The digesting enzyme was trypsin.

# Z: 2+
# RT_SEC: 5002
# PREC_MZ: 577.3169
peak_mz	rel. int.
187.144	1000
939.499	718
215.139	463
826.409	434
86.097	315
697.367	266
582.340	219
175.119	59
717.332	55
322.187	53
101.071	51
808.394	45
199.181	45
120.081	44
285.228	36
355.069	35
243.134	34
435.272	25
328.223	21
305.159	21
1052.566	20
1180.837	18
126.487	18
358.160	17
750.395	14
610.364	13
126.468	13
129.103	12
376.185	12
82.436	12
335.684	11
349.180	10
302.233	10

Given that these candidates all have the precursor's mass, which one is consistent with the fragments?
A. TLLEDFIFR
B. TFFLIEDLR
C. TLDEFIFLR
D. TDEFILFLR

A, i.e. TLLEDFIFR. b and y ions matched to peaks: 9 for A, 2 for B, 5 for C and 3 for D.

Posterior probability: 99%
Fragment matches: 187.14: a2; 939.50: y7; 215.14: b2; 826.41: y6; 86.10: imm L/I; 697.37: y5; 582.34: y4; 175.12: y1; 322.19: y2; 808.39: y6-H2O; 120.08: imm F; 243.13: int LE; 435.27: y3; 328.22: b3; 305.16: y2-NH3; 358.16: int LED; 376.19: int DFI